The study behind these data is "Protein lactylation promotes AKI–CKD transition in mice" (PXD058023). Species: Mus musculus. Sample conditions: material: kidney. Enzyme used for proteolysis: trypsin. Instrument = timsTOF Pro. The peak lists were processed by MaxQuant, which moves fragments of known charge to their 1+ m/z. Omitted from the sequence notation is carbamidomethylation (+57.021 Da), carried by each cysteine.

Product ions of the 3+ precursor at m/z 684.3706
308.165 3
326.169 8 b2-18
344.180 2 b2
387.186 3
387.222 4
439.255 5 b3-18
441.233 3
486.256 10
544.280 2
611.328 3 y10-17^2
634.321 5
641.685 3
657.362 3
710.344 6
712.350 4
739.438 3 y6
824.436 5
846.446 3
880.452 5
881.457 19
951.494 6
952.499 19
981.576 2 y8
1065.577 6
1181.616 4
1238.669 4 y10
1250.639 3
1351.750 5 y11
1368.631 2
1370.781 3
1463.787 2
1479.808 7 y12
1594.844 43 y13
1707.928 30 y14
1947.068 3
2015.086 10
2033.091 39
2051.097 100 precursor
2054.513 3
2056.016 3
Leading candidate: EK[hydroxyisobutyryl]IDQLQEELLHTQLK
Posterior probability: 40%
Not ruled out: none of these [60%]
Precursor neutral mass: 2050.090 Da